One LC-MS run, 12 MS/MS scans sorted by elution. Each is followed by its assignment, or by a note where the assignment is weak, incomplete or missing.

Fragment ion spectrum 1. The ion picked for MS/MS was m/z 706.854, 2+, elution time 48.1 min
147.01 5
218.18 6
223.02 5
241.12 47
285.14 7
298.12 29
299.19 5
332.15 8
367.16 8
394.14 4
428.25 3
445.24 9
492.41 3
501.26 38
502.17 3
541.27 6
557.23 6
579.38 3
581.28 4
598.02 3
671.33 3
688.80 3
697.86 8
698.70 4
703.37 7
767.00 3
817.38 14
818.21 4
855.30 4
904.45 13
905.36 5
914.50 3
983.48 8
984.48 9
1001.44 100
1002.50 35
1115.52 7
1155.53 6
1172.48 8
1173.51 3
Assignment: (fo)-VLGNPSNEELNAK [75%]; alternatively something else [25%]
Explained peaks: y1 147.01, y2 218.18, b2-H2O 223.02, b2 241.12, b3 298.12, y3 332.15, b4-H2O 394.14, y4-NH3 428.25, y4 445.24, y9 2+ 501.26, y5-NH3 557.23, b6-NH3 579.38, prec-H2O 2+ 697.86, y6 703.37, y7 817.38, y7 13C 818.21, y8 904.45, y8 13C 905.36, y9-H2O 983.48, y9-NH3 984.48, y9 1001.44, y9 13C 1002.50, y10 1115.52, y11-NH3 1155.53, y11 1172.48, y11 13C 1173.51

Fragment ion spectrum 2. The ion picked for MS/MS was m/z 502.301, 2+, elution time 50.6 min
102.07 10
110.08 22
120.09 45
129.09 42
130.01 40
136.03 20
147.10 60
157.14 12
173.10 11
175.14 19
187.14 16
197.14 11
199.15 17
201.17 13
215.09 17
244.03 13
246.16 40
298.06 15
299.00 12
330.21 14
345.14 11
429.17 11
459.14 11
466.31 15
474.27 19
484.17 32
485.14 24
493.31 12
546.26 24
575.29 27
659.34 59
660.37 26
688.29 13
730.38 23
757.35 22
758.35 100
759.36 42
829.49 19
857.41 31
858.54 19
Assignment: (fo)-FRDVIVVK [70%]; alternatively something else [30%]
Explained peaks: immonium F 120.09, y1-H2O 129.09, y1 147.10, y2 246.16, b5 2+ 330.21, y3 345.14, b3-H2O 429.17, prec-H2O 2+ 493.31, b4 546.26, b5 659.34, b5 13C 660.37, a6 730.38, b6 758.35, b6 13C 759.36, a7 829.49, b7 857.41, b7 13C 858.54

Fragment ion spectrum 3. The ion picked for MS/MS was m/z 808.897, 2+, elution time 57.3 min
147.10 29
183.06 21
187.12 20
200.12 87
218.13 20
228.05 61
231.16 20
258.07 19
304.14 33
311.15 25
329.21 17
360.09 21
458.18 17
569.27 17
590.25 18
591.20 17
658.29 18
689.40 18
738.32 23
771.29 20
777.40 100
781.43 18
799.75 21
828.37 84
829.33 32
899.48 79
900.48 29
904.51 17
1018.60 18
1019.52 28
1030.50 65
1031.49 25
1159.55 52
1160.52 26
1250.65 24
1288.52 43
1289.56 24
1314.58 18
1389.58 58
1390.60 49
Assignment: NLTEEMAGLD(-h2o)ETIAK [50%]; alternatively NLTEEMAGLDET(-h2o)IAK [20%]; alternatively NLTEEMAGLDE(-h2o)TIAK [20%]; alternatively something else [10%]
Explained peaks for the leading candidate: y1 147.10, a2 200.12, y2 218.13, b2 228.05, b3-H2O 311.15, b3 329.21, b4 458.18, b5-H2O 569.27, y6 658.29, y7 or b7-H2O 771.29, prec-H2O 2+ 799.75, y8 828.37, y8 13C 829.33, y9 899.48, y9 13C 900.48, y10 1030.50, y10 13C 1031.49, y11 1159.55, y11 13C 1160.52, y12 1288.52, y12 13C 1289.56, y13 1389.58, y13 13C 1390.60

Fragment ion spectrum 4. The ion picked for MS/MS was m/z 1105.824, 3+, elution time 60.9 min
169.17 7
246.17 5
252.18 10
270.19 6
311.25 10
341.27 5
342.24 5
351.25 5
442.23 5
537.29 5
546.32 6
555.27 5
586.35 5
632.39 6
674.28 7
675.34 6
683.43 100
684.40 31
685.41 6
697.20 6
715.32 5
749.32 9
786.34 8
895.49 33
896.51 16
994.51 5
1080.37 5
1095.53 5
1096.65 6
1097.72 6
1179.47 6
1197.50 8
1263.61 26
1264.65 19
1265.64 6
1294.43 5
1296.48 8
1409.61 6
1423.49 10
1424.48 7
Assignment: C(gsh)GPGEPAYVDEPVNMSTPATVPDPPENVK [35%]; alternatively something else [65%]
Explained peaks: y2 246.17, y5 586.35, y12 2+ 632.39, y6 683.43, y6 13C 684.40, b5 749.32, y8 895.49, y8 13C 896.51, y9 994.51, b8 1080.37, y10 1095.53, b9 1179.47, y12 1263.61, y12 13C 1264.65, b10 1294.43, b11 1423.49, b11 13C 1424.48

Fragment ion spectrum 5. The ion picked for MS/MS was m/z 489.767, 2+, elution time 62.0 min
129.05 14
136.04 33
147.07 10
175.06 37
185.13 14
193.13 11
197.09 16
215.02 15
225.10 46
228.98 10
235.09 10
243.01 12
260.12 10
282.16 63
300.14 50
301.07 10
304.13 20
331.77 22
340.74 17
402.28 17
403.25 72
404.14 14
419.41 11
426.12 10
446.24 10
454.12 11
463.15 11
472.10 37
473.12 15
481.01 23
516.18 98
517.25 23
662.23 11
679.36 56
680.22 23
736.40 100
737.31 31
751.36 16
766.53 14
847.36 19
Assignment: (fo)-ITGYIVER [90%]
Explained peaks: immonium Y 136.04, y1 175.06, b2-H2O 225.10, b2 243.01, b3-H2O 282.16, b3 300.14, y2 304.13, y3 403.25, y3 13C 404.14, y7 2+ 419.41, b4 463.15, prec-H2O 2+ 481.01, y4 516.18, y4 13C 517.25, y5 679.36, y5 13C 680.22, y6 736.40, y6 13C 737.31

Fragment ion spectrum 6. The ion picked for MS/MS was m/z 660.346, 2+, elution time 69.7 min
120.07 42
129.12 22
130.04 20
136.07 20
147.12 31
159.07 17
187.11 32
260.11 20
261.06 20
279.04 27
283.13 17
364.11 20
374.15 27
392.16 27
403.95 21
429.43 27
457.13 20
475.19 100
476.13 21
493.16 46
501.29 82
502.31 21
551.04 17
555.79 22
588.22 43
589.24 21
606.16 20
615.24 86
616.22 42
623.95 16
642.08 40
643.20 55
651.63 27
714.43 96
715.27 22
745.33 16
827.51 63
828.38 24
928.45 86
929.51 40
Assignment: (fo)-YSLTLVNPAGEK [85%]; alternatively something else [15%]
Explained peaks: y1-H2O 129.12, immonium Y 136.07, y1 147.12, b2-H2O 261.06, b2 279.04, a3 364.11, b3-H2O 374.15, b3 392.16, b4-H2O 475.19, b4-H2O 13C 476.13, b4 493.16, y5 501.29, y5 13C 502.31, y11-H2O 2+ 555.79, b5-H2O 588.22, b5-H2O 13C 589.24, b5 606.16, y6 615.24, y6 13C 616.22, prec-H2O 2+ 651.63, y7 714.43, y7 13C 715.27, y8 827.51, y8 13C 828.38, y9 928.45, y9 13C 929.51

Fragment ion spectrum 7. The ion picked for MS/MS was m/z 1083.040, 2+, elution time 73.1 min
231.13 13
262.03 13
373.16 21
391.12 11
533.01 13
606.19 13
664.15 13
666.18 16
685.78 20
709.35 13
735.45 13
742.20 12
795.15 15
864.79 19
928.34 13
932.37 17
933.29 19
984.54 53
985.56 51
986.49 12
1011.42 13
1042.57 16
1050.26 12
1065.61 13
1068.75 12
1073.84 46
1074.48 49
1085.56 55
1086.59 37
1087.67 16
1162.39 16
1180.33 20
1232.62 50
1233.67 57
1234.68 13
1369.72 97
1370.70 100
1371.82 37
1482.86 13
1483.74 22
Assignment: ESGYNMIHFTPLQ(deam)TLGLSR [75%]; alternatively something else [25%]
Explained peaks: y2 262.03, b6-H2O 664.15, y12 2+ 685.78, b7 795.15, y15 2+ 864.79, b8 932.37, y9 985.56, y9 13C 986.49, prec-H2O 2+ 1074.48, y10 1086.59, y10 13C 1087.67, b10-H2O 1162.39, b10 1180.33, y11 1233.67, y11 13C 1234.68, y12 1370.70, y12 13C 1371.82, y13 1483.74

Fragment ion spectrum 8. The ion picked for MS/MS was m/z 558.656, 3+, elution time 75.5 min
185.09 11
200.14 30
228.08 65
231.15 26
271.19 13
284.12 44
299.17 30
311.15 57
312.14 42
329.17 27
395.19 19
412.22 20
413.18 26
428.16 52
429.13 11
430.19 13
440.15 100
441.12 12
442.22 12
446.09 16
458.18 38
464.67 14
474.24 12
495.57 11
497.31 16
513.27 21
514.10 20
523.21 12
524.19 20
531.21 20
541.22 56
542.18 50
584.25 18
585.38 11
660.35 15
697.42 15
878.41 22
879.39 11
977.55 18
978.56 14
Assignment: RVIQYFAVIAAIGD(-h2o)R [85%]; alternatively something else [15%]
Explained peaks: b3 2+ 185.09, a2 228.08, y3-H2O 311.15, y3 329.17, b7 2+ 440.15, y4 442.22, b4 497.31, y5 513.27, y6 584.25, b5 660.35, y7 697.42, b7 878.41, b7 13C 879.39, b8 977.55, b8 13C 978.56

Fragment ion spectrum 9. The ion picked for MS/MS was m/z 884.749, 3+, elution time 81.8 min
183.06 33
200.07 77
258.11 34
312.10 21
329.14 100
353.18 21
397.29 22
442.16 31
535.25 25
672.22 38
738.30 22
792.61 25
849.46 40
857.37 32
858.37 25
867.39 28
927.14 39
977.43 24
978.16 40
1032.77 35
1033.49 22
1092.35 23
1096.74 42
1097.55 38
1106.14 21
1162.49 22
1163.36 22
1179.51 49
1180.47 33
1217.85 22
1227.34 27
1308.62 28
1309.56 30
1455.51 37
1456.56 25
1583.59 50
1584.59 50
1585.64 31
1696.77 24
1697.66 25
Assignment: AQELQ(deam)QTGVLGAFESSFWHMQEK [45%]; alternatively AQELQQ(deam)TGVLGAFESSFWHMQEK [40%]; alternatively something else [15%]
Explained peaks for the leading candidate: b2-NH3 183.06, b2 200.07, y2-H2O 258.11, b3-NH3 312.10, b3 329.14, b4 442.16, y4 535.25, y5 672.22, y13 2+ 792.61, b8 857.37, y6 858.37, y16 2+ 927.14, y17 2+ 977.43, y8 1092.35, y19 2+ 1106.14, y20 2+ or y9-NH3 1162.49, y9 1179.51, y9 13C 1180.47, y21 2+ 1227.34, y10 1308.62, y11 1455.51, y11 13C 1456.56, y13 1583.59, y13 13C 1584.59, y14 1696.77, y14 13C 1697.66

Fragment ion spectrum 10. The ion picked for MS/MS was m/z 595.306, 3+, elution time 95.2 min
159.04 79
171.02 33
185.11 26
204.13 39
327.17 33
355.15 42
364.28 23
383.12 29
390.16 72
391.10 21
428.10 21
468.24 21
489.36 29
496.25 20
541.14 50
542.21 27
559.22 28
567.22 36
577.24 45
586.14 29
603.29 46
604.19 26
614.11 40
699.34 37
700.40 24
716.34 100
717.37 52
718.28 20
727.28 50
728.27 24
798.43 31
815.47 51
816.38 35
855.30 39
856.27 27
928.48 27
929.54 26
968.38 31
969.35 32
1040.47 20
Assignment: GLSDGEWQ(-nh3)LVLNVWGK [70%]; alternatively something else [30%]
Explained peaks: immonium W 159.04, b2 171.02, y2 204.13, b4-H2O 355.15, y3 390.16, y3 13C 391.10, y4 489.36, b6 559.22, y5 603.29, y6 716.34, y6 13C 717.37, b7-H2O 727.28, b7-H2O 13C 728.27, y7-NH3 or y14-H2O 2+ 798.43, y7 815.47, y8 928.48, b9 969.35

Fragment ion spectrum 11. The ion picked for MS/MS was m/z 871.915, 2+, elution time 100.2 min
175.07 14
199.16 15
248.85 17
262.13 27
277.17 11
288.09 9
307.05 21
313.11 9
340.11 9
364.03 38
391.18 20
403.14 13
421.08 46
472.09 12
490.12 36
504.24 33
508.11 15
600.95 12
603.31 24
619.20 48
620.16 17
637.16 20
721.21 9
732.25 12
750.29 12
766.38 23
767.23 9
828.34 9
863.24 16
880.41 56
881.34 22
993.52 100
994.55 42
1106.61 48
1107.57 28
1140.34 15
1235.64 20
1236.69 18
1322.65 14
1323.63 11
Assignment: (fo)-YDGGSEIINYVLESR [90%]
Explained peaks: y1 175.07, y2 262.13, b2 307.05, b3 364.03, y3 391.18, b4-H2O 403.14, b4 421.08, b5-H2O 490.12, y4 504.24, b5 508.11, y5 603.31, b6-H2O 619.20, b6-H2O 13C 620.16, b6 637.16, b7-H2O 732.25, b7 750.29, y6 766.38, y6 13C 767.23, y7 880.41, y7 13C 881.34, y8 993.52, y8 13C 994.55, y9 1106.61, y9 13C 1107.57, b10 1140.34, y10 1235.64, y10 13C 1236.69, y11 1322.65, y11 13C 1323.63

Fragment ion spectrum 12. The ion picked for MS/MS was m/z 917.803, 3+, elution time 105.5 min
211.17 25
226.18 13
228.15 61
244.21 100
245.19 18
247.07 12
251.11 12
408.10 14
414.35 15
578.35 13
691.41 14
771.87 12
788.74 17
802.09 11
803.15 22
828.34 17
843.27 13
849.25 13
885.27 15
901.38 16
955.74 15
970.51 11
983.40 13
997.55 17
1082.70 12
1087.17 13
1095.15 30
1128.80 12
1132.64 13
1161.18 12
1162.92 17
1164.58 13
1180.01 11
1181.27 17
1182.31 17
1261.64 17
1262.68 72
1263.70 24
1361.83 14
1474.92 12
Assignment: VQYTAYEEGVHLVEVLYDEVAVPK as its M+1 isotope [50%]; alternatively something else [50%]
Explained peaks: b2-NH3 211.17, y2-H2O 226.18, b2 228.15, y2 244.21, y4 414.35, b17 2+ 997.55, y10 1132.64, y11 1261.64

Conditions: This sample is of Homo sapiens origin. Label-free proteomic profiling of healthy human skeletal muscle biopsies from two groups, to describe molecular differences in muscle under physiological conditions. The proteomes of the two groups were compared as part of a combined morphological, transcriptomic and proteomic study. Peptides were generated by digestion with trypsin. MS/MS on Orbitrap Fusion Lumos, fragmentation by HCD. Expect fragment mass errors of up to 0.5 m/z.